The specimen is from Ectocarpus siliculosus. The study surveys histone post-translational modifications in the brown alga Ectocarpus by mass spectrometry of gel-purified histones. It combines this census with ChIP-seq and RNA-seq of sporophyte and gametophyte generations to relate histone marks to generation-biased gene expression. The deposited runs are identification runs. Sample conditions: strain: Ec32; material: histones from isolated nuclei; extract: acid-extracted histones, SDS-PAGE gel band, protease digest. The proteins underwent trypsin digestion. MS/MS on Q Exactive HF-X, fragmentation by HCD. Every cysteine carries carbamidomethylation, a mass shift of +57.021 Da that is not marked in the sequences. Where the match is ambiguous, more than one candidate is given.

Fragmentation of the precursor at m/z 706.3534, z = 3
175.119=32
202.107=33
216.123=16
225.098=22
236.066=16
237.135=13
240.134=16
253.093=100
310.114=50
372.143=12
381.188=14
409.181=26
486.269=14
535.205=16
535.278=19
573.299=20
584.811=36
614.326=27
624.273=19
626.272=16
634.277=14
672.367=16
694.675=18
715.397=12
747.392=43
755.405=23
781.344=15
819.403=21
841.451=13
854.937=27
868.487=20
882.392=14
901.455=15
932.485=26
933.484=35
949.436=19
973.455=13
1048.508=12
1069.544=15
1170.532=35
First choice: DHGVTNPIDVHLM(ox)VSPVDR
Match probability: 99%
Modifications: oxidation on M13 | Molecular formula: C90H145N27O30S | Theoretical neutral mass: 2116.0371 Da | Error: +0.6 ppm | Share of listed intensity explained: 65% | Backbone bonds with an ion: 12 of 18 | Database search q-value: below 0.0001 | Protein: Ribulose-phosphate 3-epimerase (RPE, D8LBH8) | Location: 105-123 | Organism: Ectocarpus siliculosus
Annotation: 175.12: y1; 486.27: y4; 573.30: y5; 672.37: y6; 819.40: y7; 932.49: y8; 1069.54: y9; 535.28: y9++; 584.81: y10++; 747.39: y13++; 854.94: y15++; 253.09: b2; 310.11: b3; 409.18: b4; 624.27: b6; 949.44: b9; 1048.51: b10; 755.41: y7-CH4SO; 868.49: y8-CH4SO; 715.40: y13-CH4SO++; 225.10: a2; 381.19: a4; 237.14: internal VH